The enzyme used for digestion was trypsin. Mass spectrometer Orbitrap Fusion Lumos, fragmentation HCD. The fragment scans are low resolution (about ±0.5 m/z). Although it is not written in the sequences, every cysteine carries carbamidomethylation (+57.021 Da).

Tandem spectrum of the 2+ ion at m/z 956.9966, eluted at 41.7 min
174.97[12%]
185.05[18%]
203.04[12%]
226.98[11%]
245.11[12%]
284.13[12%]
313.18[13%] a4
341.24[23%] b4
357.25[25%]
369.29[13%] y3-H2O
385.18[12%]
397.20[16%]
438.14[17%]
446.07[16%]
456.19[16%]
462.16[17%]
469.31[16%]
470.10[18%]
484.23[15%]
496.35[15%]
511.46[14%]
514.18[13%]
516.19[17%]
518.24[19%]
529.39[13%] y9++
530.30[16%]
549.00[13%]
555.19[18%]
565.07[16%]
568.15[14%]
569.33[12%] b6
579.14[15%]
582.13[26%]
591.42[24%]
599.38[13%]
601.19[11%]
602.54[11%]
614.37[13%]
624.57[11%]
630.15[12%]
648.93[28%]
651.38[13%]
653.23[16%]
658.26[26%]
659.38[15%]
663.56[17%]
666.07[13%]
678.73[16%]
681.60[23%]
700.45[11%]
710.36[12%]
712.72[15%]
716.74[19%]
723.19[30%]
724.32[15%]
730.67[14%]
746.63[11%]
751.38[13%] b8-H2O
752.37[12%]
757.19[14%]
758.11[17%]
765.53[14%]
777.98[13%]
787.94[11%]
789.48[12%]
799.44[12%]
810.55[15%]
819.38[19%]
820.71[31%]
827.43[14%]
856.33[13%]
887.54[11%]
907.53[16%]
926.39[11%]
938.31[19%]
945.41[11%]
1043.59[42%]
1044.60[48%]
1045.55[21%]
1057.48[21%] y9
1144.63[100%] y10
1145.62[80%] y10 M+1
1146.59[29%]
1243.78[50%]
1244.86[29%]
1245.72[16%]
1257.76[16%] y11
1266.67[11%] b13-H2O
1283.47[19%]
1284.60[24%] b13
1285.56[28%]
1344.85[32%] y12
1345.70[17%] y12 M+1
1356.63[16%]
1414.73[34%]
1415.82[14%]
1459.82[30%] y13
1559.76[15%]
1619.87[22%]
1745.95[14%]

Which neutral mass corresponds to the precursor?
It is 1911.979 Da, since (m/z − 1.00728) × 2 gives that value.

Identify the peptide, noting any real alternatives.
PAGDIDSLSADEIIEIVR, very high, 99%

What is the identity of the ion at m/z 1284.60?
The ion b13 gives the peak at m/z 1284.60; it corresponds to the first 13 residues (PAGDIDSLSADEI), charge 1+.

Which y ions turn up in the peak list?
y9, y10, y11, y12 and y13.